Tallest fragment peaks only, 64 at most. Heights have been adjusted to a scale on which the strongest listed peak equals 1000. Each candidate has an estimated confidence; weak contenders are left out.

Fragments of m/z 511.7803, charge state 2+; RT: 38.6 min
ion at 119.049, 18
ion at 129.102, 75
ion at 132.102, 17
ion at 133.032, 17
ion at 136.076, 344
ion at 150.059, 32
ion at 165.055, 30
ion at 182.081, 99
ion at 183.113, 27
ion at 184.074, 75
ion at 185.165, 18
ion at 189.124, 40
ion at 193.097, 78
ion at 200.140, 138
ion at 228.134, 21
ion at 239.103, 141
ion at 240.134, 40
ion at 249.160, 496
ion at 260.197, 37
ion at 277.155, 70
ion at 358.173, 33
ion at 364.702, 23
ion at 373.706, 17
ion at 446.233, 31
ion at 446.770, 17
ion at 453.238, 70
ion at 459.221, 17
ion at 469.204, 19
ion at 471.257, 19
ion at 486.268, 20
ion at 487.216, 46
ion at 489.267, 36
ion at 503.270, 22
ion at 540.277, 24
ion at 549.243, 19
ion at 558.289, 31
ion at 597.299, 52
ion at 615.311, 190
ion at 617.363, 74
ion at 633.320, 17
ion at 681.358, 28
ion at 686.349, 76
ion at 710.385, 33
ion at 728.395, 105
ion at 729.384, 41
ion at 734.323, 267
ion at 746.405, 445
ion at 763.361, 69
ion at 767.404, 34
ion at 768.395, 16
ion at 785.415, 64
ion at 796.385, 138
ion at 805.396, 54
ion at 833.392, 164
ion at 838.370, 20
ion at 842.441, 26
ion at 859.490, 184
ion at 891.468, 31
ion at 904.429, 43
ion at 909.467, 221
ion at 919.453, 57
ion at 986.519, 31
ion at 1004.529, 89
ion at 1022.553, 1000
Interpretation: YIEKNDKL
Reliability: confident
Alternative assignments: n/a
PTMs: none
Intensity explained: 54%
Bonds covered: 6 of 7
Protein: Receptor tyrosine-protein kinase erbB-3 (ERBB3, P21860)
Species: Homo sapiens
Residues whose order the peaks leave open: N5-D6
Explained peaks: {"y1": 132.10, "immonium Y": 136.08, "a2": 249.16, "y2": 260.20, "b2": 277.16, "internal KND": 358.17, "y6-H2O 2+": 364.70, "y6 2+": 373.71, "b7 2+": 446.23, "y4-H2O": 471.26, "internal KNDK": 486.27, "internal EKND": 487.22, "y4": 489.27, "p-NH3 2+": 503.27, "y5": 617.36, "y6-H2O": 728.40, "y6-NH3": 729.38, "y6": 746.41, "b6": 763.36, "y7": 859.49, "p": 1022.55}
Probable co-eluting peptide: NLDKNTVGY (2+), giving y1 182.08, b2 228.13, y2 239.10, y6 681.36, b6 686.35, b7 785.42, y7 796.39, b8 842.44, y8 909.47

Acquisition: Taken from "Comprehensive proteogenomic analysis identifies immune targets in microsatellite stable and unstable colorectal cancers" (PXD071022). The sample was prepared from Homo sapiens. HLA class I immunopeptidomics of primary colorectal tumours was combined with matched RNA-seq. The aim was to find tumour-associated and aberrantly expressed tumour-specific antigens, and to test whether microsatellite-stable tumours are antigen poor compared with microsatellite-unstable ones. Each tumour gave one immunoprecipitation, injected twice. Conditions of this sample: material: primary tumor tissue (large intestine); clinical group: colorectal adenocarcinoma; extract: HLA class I peptides (W6/32 immunoprecipitation). Undigested sample; no protease applied. Recorded on Orbitrap Ascend.